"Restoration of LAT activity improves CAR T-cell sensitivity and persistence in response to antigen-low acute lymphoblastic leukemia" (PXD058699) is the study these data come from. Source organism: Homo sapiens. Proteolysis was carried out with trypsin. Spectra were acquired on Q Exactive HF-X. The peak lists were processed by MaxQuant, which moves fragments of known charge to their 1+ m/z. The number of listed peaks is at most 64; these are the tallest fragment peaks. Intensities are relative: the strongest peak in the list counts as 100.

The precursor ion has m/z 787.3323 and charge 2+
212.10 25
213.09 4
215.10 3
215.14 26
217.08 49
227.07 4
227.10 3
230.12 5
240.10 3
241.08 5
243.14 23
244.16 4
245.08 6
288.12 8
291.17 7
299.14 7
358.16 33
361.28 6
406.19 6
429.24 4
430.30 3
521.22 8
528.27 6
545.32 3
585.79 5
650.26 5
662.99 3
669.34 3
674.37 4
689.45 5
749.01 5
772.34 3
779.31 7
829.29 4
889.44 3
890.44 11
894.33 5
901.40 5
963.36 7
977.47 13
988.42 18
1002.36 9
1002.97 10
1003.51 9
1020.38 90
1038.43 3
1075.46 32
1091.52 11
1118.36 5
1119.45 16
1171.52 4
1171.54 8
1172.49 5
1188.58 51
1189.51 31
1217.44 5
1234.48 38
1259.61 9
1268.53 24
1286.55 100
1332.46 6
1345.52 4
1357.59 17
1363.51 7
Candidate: SEAPNSSEEDS[+79.9663]PIK[+4.0251]
Conf.: 0.99
Molecular formula: C60H93[2H]4N16O31P | Calculated monoisotopic mass: 1572.6494 Da | Mass error: +0.4 ppm | Intensity explained: 52% | Backbone bonds with an ion: 9 of 13 | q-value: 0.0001 | Precursor neutral mass: 1572.650 Da
Identified fragments:
ion	m/z
y(3) +PIK[+4.0251]	361.28
y(4) +S[+79.9663]	528.27
y(6) +ED	772.34
y(7) +E	901.40
y(8) +S	988.42
y(9) +S	1075.46
y(10) +N	1189.51
y(11) +P	1286.55
y(12) +A	1357.59
b(2) +SE	217.08
b(3) +A	288.12
y(4)-H3PO4	430.30
y(5)-H3PO4	545.32
y(6)-H3PO4	674.37
y(8)-H3PO4	890.44
y(9)-H3PO4	977.47
y(10)-H3PO4	1091.52
y(11)-H3PO4	1188.58
y(11)-H2O	1268.53
y(12)-H3PO4	1259.61
int PN	212.10
int ED-H2O	227.07
int ED	245.08
int PNS	299.14